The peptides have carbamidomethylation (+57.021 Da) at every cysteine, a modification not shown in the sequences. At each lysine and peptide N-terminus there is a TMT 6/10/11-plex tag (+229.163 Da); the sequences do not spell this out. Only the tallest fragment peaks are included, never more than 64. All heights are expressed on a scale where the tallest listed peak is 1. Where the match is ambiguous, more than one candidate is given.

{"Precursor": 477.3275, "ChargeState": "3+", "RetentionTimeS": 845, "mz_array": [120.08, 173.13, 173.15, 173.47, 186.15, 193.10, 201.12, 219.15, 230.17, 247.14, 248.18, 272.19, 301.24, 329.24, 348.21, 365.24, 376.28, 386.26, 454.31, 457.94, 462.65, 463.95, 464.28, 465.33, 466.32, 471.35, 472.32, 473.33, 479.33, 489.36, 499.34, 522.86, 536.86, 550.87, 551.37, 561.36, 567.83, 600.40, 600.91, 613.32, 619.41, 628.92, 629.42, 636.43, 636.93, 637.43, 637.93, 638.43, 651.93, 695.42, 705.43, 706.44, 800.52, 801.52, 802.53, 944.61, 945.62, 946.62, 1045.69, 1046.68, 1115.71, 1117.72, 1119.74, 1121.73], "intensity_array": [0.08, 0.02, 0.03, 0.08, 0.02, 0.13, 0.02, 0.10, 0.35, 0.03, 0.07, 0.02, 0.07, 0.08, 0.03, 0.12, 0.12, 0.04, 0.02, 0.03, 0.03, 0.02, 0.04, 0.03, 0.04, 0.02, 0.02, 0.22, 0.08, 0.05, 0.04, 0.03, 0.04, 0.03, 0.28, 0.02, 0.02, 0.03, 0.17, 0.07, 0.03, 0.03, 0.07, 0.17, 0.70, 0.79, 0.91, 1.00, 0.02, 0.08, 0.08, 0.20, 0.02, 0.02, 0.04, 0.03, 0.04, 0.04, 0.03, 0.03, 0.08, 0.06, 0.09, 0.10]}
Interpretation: VGITKPK
Match confidence: very likely
Formula: C58[13C]12H123N12[15N]3O15 | Theoretical neutral mass: 1428.9637 Da | Cleavages seen: 6 of 6 | From protein: 37S ribosomal protein S12-like protein (CTHT_0037120, G0S7Q0) | Precursor neutral mass: 1428.961 Da | Stretches of unproven order: none
Fragment annotation:
230.17: whole tag
301.24: a(1)
329.24: b(1)
376.28: y(1)
386.26: b(2)
466.32: y(4)(2+)
471.35: a(3)
473.33: y(2)
479.33: b(5)(2+)
499.34: b(3)
522.86: y(5)(2+)
551.37: y(6)(2+)
600.40: b(4)

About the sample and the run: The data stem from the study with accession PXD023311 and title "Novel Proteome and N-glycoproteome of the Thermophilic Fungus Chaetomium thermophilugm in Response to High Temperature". The sample was prepared from Thermochaetoides thermophila. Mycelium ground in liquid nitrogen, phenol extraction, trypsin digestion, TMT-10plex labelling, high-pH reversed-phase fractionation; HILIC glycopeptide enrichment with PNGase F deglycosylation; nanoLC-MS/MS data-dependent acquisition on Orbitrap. Recorded for this sample: strain: CGMCC 3.17990; material: mycelium; medium: CCM medium; time: 3 days growth; temperature: 30, 50 and 55 °C mixed in one TMT set; fraction: 15. Proteins were proteolysed with trypsin. MS2 spectra: HCD, acquired on Q Exactive Plus.